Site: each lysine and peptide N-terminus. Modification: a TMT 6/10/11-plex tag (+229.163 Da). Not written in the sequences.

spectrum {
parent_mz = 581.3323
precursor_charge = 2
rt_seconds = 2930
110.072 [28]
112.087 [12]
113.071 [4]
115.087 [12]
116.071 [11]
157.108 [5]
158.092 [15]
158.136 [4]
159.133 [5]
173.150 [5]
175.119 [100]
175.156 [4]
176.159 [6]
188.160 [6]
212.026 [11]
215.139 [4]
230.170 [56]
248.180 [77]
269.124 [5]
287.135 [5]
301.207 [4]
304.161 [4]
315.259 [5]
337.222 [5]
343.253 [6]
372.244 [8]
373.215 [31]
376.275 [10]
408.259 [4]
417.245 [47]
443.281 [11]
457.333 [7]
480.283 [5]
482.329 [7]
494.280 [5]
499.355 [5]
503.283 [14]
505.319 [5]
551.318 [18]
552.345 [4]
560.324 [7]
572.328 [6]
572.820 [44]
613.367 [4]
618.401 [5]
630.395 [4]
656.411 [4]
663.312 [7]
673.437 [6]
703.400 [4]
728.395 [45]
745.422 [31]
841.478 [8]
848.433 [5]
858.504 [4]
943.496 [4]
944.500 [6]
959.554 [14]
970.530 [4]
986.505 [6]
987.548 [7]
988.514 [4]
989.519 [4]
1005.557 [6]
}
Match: LRMDLER 0.99
Elemental formula: C46[13C]4H89N14[15N]O14S | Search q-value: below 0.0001 | Precursor neutral mass: 1160.650 Da
Ion assignments: 112.087 immonium R-NH3 | 157.108 y1-H2O | 158.092 y1-NH3 | 175.119 y1 | 230.170 tag ion | 287.135 y2-NH3 | 304.161 y2 | 315.259 a1 | 343.253 b1 | 373.215 b4++ | 417.245 y3 | 482.329 b2-NH3 | 494.280 b6++ | 499.355 b2 | 572.328 prec-H2O++ | 572.820 prec-NH3++ | 613.367 b3-NH3 | 630.395 b3 | 663.312 y5 | 728.395 b4-NH3 | 745.422 b4 | 841.478 b5-NH3 | 858.504 b5 | 959.554 a6 | 970.530 b6-NH3 | 987.548 b6

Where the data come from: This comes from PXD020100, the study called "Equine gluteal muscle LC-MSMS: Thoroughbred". Sample species: Equus caballus. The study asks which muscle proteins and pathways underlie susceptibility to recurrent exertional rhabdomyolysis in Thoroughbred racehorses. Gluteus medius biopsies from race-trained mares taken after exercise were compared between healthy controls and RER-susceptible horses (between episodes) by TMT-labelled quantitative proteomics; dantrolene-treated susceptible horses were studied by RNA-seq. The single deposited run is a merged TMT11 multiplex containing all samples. Sample conditions: strain: Thoroughbred; material: gluteus medius muscle; mixed groups: 5 RER-susceptible and 5 control horses in one TMT11 multiplex. Digestion: trypsin. The spectra were recorded on Q Exactive HF.